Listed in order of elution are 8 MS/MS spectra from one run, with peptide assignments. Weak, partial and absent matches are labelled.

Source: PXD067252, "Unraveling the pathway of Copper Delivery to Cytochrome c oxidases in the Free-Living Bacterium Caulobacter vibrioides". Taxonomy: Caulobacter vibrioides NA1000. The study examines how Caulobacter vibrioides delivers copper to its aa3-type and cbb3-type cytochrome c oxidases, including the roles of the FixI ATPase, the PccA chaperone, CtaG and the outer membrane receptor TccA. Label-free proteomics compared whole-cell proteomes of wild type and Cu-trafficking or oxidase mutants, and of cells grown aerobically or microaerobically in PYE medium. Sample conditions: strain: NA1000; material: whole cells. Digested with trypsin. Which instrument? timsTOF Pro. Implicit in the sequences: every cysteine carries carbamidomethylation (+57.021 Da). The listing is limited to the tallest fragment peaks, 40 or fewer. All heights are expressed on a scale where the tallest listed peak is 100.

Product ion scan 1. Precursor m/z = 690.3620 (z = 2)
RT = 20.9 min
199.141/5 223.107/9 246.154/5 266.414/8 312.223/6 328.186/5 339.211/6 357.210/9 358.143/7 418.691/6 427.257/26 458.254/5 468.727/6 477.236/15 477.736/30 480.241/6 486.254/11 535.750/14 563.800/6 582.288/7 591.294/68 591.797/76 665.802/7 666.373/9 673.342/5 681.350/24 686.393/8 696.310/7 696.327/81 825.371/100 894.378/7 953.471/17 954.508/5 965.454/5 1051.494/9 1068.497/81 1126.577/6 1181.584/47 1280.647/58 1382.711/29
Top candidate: VVLDKEGYETAR (99%)
Protein's organism: Caulobacter vibrioides
Fragment annotation:
825.371,y7
696.327,y6
1068.497,y9
591.797,y10 2+ iso1
591.294,y10 2+
1280.647,y11
1181.584,y10
427.257,b4
681.350,p-H2O 2+
953.471,y8
477.236,y8 2+
486.254,LDKE internal
357.210,LDK internal
666.373,b6-H2O
582.288,y10-H2O 2+
312.223,b3
468.727,y8-NH3 2+
246.154,y2
199.141,b2
328.186,VLD internal

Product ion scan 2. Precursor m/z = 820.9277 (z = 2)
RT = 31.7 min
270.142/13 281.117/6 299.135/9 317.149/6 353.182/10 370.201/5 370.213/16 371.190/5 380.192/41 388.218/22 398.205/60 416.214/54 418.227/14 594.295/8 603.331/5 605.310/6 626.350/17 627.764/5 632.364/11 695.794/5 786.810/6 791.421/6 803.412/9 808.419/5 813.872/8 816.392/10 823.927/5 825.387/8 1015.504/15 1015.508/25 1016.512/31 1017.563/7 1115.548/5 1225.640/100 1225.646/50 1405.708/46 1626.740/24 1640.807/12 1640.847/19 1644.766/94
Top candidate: AGSTVPLPNGDITPSSK (90%)
Protein's organism: Caulobacter vibrioides
Fragment annotation:
1225.640,y12
398.205,b5-H2O
416.214,b5
388.218,a5
1640.847,p
626.350,b7
1015.504,y10
418.227,y4
632.364,y6
299.135,b4-H2O
317.149,b4

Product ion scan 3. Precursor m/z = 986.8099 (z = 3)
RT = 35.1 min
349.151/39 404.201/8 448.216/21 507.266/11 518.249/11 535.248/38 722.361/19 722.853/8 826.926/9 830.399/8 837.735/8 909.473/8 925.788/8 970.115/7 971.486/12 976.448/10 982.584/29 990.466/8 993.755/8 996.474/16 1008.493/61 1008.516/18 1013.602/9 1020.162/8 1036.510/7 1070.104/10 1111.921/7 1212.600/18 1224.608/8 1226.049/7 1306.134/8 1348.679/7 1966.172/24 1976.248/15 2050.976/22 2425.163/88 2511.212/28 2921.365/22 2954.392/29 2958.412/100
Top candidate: ANYVSPLYAPDGTALTEDKPGDHPHHR (60%) / something unlisted (40%)
Fragment annotation:
2958.412,p
349.151,b3
535.248,b5
2511.212,y23
2050.976,y19
448.216,b4
1212.600,y22 2+
990.466,y18 2+

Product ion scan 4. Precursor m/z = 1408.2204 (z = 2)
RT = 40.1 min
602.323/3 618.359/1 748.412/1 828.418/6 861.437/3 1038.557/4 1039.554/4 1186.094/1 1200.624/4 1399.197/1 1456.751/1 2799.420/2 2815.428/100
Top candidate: FTVVATQNPIEQQGTYPLPEAQLDR (90%)
Protein's organism: Caulobacter vibrioides
Fragment annotation:
2815.428,p
828.418,y7
1039.554,y9 iso1
1200.624,b11
1038.557,y9
602.323,y5
861.437,b8
1399.197,p-H2O 2+
1456.751,b13

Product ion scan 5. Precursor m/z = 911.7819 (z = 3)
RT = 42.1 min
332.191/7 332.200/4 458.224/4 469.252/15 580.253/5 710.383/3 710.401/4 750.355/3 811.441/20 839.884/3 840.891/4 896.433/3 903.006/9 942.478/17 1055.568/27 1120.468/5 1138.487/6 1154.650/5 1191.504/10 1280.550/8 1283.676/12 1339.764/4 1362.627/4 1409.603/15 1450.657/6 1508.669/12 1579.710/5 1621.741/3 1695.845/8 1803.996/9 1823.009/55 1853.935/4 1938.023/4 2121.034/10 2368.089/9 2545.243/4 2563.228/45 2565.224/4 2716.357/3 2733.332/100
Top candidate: GIPVDMHEGEGVSAAEVIMTQLHAGGK (90%)
Protein's organism: Caulobacter vibrioides
Fragment annotation:
2733.332,p
2563.228,y25
1055.568,y10
811.441,y8
942.478,y9
469.252,y5
1283.676,y12
2121.034,y21
332.191,y4
1450.657,b15
580.253,PVDMH internal
1154.650,y11
1579.710,b16
2545.243,y25-H2O
710.401,y7
839.884,b17 2+
896.433,b18 2+
750.355,b7

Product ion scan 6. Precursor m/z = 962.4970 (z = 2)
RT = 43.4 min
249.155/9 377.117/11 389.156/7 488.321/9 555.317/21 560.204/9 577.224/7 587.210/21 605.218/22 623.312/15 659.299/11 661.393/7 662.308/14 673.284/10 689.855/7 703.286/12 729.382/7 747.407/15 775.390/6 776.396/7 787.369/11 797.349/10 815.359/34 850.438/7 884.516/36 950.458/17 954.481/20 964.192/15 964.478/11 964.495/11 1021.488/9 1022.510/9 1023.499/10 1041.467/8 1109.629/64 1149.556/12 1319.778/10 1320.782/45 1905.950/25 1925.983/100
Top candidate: LDCDTPLPQPLDALTVR (90%)
Protein's organism: Caulobacter vibrioides
Fragment annotation:
1109.629,y10
884.516,y8
815.359,b7
605.218,b5
555.317,y10 2+
587.210,b5-H2O
787.369,a7
1319.778,y12
797.349,b7-H2O
488.321,y4
389.156,b3
577.224,a5

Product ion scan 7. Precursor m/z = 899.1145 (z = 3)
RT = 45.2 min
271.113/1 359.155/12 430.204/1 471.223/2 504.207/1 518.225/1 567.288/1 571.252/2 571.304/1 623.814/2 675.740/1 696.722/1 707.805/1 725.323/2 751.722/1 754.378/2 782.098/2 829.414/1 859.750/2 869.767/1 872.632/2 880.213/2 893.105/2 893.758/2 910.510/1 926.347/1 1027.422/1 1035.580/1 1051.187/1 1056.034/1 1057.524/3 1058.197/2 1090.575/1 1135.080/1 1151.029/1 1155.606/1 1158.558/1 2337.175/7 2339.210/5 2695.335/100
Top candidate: MVMHALAEELAGPVHALSIHASAPGDA (60%) / something unlisted (40%)
Fragment annotation:
2695.335,p
359.155,y4
2337.175,b23
754.378,b7
725.323,y8
623.814,y13 2+
893.105,p-H2O 3+
829.414,b16 2+

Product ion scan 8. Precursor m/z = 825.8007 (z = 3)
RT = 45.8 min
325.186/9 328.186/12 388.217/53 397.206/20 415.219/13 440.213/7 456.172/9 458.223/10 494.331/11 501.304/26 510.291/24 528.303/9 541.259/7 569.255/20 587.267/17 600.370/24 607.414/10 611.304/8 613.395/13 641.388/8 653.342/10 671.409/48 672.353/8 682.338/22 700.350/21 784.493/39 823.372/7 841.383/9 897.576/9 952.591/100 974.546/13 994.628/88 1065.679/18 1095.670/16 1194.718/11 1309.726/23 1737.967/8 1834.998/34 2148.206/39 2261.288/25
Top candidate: DVISLLPHTFGEATPLLAVLPSGK (99%)
Protein's organism: Caulobacter vibrioides
Fragment annotation:
994.628,y10
388.217,y4
671.409,y7
784.493,y8
2148.206,y21
1834.998,y18
501.304,y5
2261.288,y22
510.291,b5-H2O
600.370,y6
397.206,b4-H2O
1095.670,y11
974.546,y19 2+
613.395,a6
415.219,b4
328.186,b3
494.331,PLLAV internal
607.414,PLLAVL internal
528.303,b5
897.576,y9
1737.967,y17
641.388,b6